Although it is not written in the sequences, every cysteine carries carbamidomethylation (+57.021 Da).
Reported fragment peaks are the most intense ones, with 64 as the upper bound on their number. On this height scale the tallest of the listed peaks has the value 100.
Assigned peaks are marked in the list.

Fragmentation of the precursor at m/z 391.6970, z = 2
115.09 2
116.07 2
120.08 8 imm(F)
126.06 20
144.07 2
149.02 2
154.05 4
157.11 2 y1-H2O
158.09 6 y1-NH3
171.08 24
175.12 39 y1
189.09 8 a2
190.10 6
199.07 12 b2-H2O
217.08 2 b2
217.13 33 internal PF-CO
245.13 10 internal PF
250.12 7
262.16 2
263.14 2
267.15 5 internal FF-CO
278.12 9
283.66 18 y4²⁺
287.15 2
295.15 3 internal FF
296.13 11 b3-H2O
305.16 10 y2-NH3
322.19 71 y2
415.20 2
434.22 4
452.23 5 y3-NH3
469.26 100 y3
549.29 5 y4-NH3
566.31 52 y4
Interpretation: ESPFFR
Probability: 95%
Modifications: none | Molecular formula: C37H51N9O10 | Calculated monoisotopic mass: 781.3759 Da | Precursor mass error: +4.5 ppm | Source protein: Beta-adrenergic receptor kinase 1 (GRK2, P25098) | Observed mass: 781.379 Da | Stretches of unproven order: E1-S2

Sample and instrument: Organism(s): Homo sapiens. Peptides were produced with trypsin as the protease. Fragmentation technique: HCD.